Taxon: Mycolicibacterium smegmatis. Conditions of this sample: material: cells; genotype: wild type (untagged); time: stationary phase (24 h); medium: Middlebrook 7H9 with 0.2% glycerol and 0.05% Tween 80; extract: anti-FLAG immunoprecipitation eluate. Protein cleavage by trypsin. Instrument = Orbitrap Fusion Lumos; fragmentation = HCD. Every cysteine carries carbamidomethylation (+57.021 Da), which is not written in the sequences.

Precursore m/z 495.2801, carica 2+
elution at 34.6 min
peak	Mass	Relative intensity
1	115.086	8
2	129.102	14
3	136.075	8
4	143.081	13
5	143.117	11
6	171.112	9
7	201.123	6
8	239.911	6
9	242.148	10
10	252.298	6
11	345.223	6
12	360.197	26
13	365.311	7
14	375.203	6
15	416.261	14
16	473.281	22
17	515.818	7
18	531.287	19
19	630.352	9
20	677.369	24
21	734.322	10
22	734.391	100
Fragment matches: 360.197: y4+; 473.281: y5+; 677.369: y7+; 734.391: y8+; 143.081: b2+; 630.352: b7+; 115.086: a2+; 143.117: internal-IG-CO; 171.112: internal-IG; 242.148: internal-AIG; 375.203: internal-IGGF
Call: AAIGGFIGAGR
Conf.: secure, 99%
Not ruled out: nothing close
Mods: none; Mass error: +0.2 ppm; Intensity explained: 70%; Bond coverage: 5 of 10; Source protein: Tetratricopeptide repeat protein, putative (MSMEG_1855, A0QTI3); Location: 193-203